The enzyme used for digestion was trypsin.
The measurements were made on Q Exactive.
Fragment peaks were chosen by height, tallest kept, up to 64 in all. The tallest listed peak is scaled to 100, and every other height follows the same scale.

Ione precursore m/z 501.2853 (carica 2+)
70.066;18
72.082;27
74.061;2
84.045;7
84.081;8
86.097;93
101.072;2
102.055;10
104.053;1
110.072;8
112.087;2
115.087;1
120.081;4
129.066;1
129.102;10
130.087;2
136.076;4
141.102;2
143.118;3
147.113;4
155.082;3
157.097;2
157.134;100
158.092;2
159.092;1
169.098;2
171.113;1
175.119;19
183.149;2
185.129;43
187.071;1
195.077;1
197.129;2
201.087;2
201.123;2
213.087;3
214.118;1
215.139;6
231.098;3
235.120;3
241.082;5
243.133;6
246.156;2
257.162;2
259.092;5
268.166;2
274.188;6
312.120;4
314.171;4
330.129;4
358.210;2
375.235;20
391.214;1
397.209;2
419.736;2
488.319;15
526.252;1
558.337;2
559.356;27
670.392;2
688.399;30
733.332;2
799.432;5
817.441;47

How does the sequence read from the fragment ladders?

Precursor record: m/z 501.2853 | charge 2+ | neutral mass 1000.556 Da.

y series, C-terminal end first, starting from the mass of water plus a proton (19.018):
y1 175.119: +156.101 = R
y2 274.188: +99.069 = V
y3 375.235: +101.047 = T
y4 488.319: +113.084 = L/I
y5 559.356: +71.037 = A
y6 688.399: +129.043 = E
y7 817.441: +129.042 = E
Interval from the last y ion to the full peptide (MH+): 184.12 = a gap, perhaps A + L/I

The b series is read from the N-terminus and starts from a proton (1.007):
b2 185.129: +184.122 = a gap, perhaps A + L/I
b3 314.171: +129.042 = E

The steps fix (184.122 Da)EEALTVR, where a mass stands for residues that they leave open. Any L could be I.

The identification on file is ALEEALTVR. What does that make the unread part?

184.122: AL, 184.121 by calculation
The whole peptide comes to 1000.555 Da, against 1000.556 measured.

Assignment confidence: 99%
Fragment ions:
imm. V	72.082
imm. T	74.061
imm. E-H2O	84.045
imm. L/I	86.097
imm. E	102.055
imm. R-NH3	112.087
a2	157.134
y1-NH3	158.092
y1	175.119
b2	185.129
int LT-H2O	197.129
int EA	201.087
int TV	201.123
int LT	215.139
int EE-CO	231.098
int EE-H2O	241.082
int LE	243.133
y2-NH3	257.162
int EE	259.092
y2	274.188
int EEA-H2O	312.120
b3	314.171
int EEA	330.129
y3-NH3	358.210
y3	375.235
y4	488.319
y5	559.356
y6-H2O	670.392
y6	688.399
y7-H2O	799.432
y7	817.441